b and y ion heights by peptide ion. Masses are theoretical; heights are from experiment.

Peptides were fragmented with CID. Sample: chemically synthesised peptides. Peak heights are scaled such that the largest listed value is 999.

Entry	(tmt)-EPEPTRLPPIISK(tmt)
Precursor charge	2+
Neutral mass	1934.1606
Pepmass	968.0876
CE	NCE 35
Product m/z | height | ion
:-: | :-: | :-:
359.213 | 90 | b1
376.276 | 40 | y1
463.308 | 90 | y2
576.392 | 50 | y3
585.308 | 70 | b3
623.853 | 10 | b9^2+
675.937 | 270 | y10^2+
680.395 | 10 | b10^2+
736.937 | 30 | b11^2+
780.453 | 50 | b12^2+
786.529 | 30 | y5
788.985 | 999 | y12^2+
883.581 | 250 | y6
939.510 | 70 | b6
996.665 | 60 | y7
1052.594 | 80 | b7
1152.767 | 10 | y8
1350.867 | 110 | y10
1359.783 | 40 | b10
1472.867 | 80 | b11
1559.899 | 50 | b12
1576.962 | 230 | y12

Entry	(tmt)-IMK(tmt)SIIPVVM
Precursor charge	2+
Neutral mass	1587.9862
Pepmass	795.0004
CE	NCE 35
Product m/z | height | ion
:-: | :-: | :-:
249.127 | 20 | y2
343.254 | 10 | b1
445.248 | 100 | y4
516.338 | 370 | b5^2+
558.332 | 60 | y5
572.880 | 999 | b6^2+
621.406 | 70 | b7^2+
670.941 | 490 | b8^2+
671.416 | 260 | y6
720.475 | 679 | b9^2+
831.553 | 20 | b3
918.585 | 20 | b4
1031.669 | 90 | b5
1144.753 | 440 | b6
1246.746 | 20 | y9

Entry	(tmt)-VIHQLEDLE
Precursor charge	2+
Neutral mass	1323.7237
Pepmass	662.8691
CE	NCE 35
Product m/z | height | ion
:-: | :-: | :-:
329.239 | 10 | b1
354.224 | 100 | b4^2+
410.766 | 70 | b5^2+
442.323 | 40 | b2
475.287 | 170 | b6^2+
505.214 | 20 | y4
532.801 | 999 | b7^2+
579.382 | 90 | b3
589.343 | 250 | b8^2+
618.298 | 20 | y5
707.440 | 50 | b4
746.357 | 10 | y6
820.524 | 60 | b5
883.416 | 10 | y7
949.567 | 20 | b6
1064.594 | 20 | b7

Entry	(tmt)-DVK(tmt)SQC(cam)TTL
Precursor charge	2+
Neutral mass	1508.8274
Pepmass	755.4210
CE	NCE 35
Product m/z | height | ion
:-: | :-: | :-:
345.197 | 430 | b1
444.266 | 130 | b2
494.228 | 60 | y4
508.811 | 260 | b5^2+
583.326 | 60 | y8^2+
588.826 | 360 | b6^2+
622.286 | 50 | y5
639.350 | 919 | b7^2+
689.874 | 999 | b8^2+
709.319 | 60 | y6
801.523 | 200 | b3
888.555 | 80 | b4
1016.614 | 160 | b5
1066.576 | 180 | y7
1165.645 | 420 | y8
1176.645 | 60 | b6

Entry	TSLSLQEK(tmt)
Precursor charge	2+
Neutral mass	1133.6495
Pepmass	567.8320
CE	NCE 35
Product m/z | height | ion
:-: | :-: | :-:
189.087 | 20 | b2
302.171 | 30 | b3
373.734 | 40 | y4^2+
376.276 | 569 | y1
389.203 | 90 | b4
417.250 | 50 | y5^2+
473.792 | 260 | y6^2+
502.287 | 150 | b5
505.318 | 709 | y2
517.308 | 50 | y7^2+
630.346 | 140 | b6
633.377 | 999 | y3
746.461 | 260 | y4
759.388 | 110 | b7
833.493 | 330 | y5
946.577 | 20 | y6

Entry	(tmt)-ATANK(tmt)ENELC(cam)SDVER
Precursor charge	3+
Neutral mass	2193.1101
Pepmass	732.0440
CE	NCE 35
Product m/z | height | ion
:-: | :-: | :-:
301.207 | 30 | b1
402.255 | 40 | b2
403.230 | 240 | y3
439.705 | 10 | y7^2+
473.292 | 80 | b3
518.257 | 30 | y4
537.321 | 100 | b6^2+
587.335 | 40 | b4
594.343 | 60 | b7^2+
605.289 | 40 | y5
658.864 | 320 | b8^2+
715.406 | 180 | b9^2+
765.320 | 50 | y6
795.422 | 90 | b10^2+
804.398 | 90 | y11^2+
838.938 | 20 | b11^2+
861.420 | 30 | y12^2+
878.404 | 110 | y7
896.938 | 999 | y13^2+
945.985 | 120 | b13^2+
947.462 | 120 | y14^2+
1007.446 | 30 | y8
1010.507 | 509 | b14^2+
1073.635 | 10 | b6
1121.489 | 60 | y9
1250.532 | 20 | y10